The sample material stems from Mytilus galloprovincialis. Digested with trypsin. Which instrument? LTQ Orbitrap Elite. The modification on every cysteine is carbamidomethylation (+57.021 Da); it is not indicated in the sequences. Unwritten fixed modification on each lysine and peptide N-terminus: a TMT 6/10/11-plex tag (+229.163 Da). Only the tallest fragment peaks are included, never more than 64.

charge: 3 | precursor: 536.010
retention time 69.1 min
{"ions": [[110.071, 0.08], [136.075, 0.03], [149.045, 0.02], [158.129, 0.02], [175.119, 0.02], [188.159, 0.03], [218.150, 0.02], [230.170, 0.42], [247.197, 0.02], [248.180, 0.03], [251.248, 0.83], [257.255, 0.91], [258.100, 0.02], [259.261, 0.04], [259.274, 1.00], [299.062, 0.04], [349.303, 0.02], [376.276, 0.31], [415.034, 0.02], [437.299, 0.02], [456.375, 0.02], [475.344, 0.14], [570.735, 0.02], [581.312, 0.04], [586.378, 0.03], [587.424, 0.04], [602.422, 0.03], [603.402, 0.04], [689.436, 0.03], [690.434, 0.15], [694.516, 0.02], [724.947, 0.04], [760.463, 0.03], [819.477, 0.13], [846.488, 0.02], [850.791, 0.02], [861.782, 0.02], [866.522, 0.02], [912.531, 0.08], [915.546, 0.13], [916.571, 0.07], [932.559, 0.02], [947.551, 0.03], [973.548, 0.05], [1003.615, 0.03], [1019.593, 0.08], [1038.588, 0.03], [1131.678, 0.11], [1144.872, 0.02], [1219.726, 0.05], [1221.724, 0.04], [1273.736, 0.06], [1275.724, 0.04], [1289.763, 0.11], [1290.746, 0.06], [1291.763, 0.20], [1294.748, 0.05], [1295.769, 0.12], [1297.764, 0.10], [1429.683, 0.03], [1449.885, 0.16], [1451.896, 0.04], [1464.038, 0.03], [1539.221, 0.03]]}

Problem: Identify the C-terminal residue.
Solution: Lysine, i.e. K.

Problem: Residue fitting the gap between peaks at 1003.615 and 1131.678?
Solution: The residue mass of glutamine (Q) is 128.059, which matches the gap of 128.063.

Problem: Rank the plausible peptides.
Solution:
1. KSLESQVK	high, 99%

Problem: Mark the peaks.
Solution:
230.170	whole tag
376.276	y_1
475.344	y_2
586.378	y_3-17
587.424	b_1
603.402	y_3
690.434	y_4
819.477	y_5
932.559	y_6
1003.615	b_5
1019.593	y_7
1131.678	b_6

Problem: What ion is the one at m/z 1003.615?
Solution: The signal at m/z 1003.615 corresponds to b_5, namely the first 5 residues (KSLES), charge 1+.

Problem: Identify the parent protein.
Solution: Myosin heavy chain (MHC, Q9U0S7), residues 1548 to 1555; it is shared, with other genes numbering 1.

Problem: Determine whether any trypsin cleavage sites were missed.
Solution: Yes, 1; the enzyme did not cut after K1.